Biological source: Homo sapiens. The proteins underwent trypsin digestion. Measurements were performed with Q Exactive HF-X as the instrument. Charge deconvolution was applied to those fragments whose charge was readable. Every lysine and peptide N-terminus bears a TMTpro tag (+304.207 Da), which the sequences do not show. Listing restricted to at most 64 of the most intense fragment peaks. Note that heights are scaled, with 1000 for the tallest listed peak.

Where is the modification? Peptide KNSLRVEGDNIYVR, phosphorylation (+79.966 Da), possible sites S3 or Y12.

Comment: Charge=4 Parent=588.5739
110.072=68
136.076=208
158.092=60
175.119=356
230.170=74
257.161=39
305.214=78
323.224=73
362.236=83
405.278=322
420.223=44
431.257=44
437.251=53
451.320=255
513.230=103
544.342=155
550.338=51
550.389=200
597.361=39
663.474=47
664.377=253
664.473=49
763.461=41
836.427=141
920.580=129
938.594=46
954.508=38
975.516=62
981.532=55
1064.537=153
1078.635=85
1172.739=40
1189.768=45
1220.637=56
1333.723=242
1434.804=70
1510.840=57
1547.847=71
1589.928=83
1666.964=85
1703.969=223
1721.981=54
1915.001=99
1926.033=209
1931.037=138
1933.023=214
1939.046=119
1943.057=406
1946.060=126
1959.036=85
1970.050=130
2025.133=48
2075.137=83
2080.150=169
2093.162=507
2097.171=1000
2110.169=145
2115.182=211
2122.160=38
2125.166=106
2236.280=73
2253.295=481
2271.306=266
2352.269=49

The modification lies on S3, hence KNS(ph)LRVEGDNIYVR. When tested against y5 at 664.377, y9 at 1064.537 and y11 at 1333.723, the placement at S3 holds and the placement at Y12 does not.

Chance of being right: 0.99
Ion assignments: 136.076 -> imm. Y, 158.092 -> y1-NH3, 175.119 -> y1, 257.161 -> y2-NH3, 305.214 -> whole tag, 420.223 -> y3-NH3, 437.251 -> y3, 550.338 -> y4, 664.377 -> y5, 836.427 -> y7, 920.580 -> b3-H3PO4, 1064.537 -> y9, 1189.768 -> b5-H3PO4, 1220.637 -> y10, 1333.723 -> y11, 1589.928 -> b9-H3PO4, 1703.969 -> b10-H3PO4